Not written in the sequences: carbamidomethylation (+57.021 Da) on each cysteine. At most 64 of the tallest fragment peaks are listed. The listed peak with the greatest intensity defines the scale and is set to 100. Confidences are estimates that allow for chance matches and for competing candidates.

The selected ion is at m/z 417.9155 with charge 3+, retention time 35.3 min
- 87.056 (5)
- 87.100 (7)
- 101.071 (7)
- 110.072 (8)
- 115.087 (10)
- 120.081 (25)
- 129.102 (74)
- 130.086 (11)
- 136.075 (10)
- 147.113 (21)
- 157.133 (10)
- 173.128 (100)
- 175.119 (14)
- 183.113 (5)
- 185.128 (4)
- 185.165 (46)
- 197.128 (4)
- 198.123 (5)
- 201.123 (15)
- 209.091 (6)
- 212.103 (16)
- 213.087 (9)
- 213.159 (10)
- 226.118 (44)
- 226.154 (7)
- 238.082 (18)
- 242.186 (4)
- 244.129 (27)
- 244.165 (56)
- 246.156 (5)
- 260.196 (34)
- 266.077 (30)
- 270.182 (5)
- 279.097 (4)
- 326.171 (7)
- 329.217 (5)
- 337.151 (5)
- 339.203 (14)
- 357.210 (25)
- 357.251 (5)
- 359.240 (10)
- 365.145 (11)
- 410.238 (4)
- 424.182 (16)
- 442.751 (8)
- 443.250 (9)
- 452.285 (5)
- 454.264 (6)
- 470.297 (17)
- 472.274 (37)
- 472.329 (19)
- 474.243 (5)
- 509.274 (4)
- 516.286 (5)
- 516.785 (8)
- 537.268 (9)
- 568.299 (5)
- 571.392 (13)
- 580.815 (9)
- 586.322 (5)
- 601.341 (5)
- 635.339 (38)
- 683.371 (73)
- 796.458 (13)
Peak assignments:
147.113 → y1
260.196 → y2
472.274 → y4
586.322 → y5
683.371 → y6
796.458 → y7
213.159 → b2
129.102 → y1-18
130.086 → y1-17
242.186 → y2-18
357.210 → y3-18
454.264 → y4-18
185.165 → a2
326.171 → int. PDL
424.182 → int. PNPD
470.297 → int. LDKI
537.268 → int. PNPDL
87.056 → imm N
Candidate: VLDKIPNPDLK, 99%
Molecular formula: C57H98N14O17 | Calculated monoisotopic mass: 1250.7234 Da | Matched intensity: 39% | Bond coverage: 7 of 10 | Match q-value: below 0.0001 | Protein: cytochrome-c oxidase (RAM_11170, A0A9R0U7J3)

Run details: Sample: Amycolatopsis mediterranei S699. Recorded for this sample: material: cells. The digestion used trypsin. Instrument: Q Exactive.